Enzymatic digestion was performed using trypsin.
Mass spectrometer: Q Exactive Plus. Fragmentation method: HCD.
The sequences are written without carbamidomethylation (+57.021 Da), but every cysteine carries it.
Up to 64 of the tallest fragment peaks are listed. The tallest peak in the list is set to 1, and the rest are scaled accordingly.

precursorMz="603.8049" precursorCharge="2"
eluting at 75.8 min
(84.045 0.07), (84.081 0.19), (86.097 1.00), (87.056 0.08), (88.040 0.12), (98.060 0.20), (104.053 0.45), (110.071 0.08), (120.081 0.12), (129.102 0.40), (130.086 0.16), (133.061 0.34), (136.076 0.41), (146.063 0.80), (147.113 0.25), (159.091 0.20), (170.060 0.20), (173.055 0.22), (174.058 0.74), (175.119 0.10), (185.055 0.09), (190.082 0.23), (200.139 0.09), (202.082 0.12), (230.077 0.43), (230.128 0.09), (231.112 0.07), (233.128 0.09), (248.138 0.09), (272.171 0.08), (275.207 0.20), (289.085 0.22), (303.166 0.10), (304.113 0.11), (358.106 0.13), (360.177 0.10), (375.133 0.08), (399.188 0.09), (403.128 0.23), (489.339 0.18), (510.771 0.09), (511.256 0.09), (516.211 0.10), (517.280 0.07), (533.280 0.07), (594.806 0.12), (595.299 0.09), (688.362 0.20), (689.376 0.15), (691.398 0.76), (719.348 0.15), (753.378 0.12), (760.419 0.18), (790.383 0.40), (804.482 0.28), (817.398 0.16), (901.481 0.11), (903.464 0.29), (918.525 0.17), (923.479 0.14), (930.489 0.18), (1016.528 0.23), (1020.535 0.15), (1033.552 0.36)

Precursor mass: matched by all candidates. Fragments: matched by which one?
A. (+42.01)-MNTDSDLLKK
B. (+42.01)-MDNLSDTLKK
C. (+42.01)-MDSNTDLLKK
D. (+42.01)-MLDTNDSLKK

The answer is (+42.01)-MDNLSDTLKK, option B.

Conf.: firm, 99%
Marked peaks:
147.113: y1
275.207: y2
489.339: y4
691.398: y6
804.482: y7
918.525: y8
1033.552: y9
517.280: y9++
174.058: b1
289.085: b2
403.128: b3
516.211: b4
129.102: y1-H2O
130.086: y1-NH3
1016.528: y9-NH3
146.063: a1
375.133: a3
202.082: internal DN-CO
230.077: internal DN
304.113: internal SDT
84.081: imm K-NH3
86.097: imm L/I
87.056: imm N
88.040: imm D
104.053: imm M